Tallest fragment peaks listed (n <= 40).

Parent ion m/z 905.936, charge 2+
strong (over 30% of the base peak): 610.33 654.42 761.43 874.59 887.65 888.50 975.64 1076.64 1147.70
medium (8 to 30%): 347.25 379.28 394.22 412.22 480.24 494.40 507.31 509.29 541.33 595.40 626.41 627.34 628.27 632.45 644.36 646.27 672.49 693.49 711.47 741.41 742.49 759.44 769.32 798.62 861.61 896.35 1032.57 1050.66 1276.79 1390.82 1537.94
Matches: {"LC[+57.0215]FNEATTLE[+57.0215]NSNLK": "30%", "LC[+57.0215]FNEATTLENSNLK[+57.0215]": "20%"}
These differ only in where the modification sits.
Ion assignments, taking the likeliest candidate: 1076.64 = y9 | 761.43 = y6 | 1147.70 = y10 | 975.64 = y8 | 874.59 = y7 | 507.31 = a4 | 1537.94 = y13 | 1032.57 = b9-H2O | 1276.79 = y11 | 1390.82 = y12 | 646.27 = b5-H2O | 1050.66 = b9

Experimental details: The biological source of the sample is Bacillus subtilis subsp. subtilis str. 168. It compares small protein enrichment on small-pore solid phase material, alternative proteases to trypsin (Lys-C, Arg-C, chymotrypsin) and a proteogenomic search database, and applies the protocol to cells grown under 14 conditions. Experimental condition: strain: 168 trp+; material: cells; extract: trypsin digest; method: LTQ Orbitrap Elite, CID. Protease used: trypsin. The experiment used CID for fragmentation. Fragment m/z values are accurate only to about 0.5.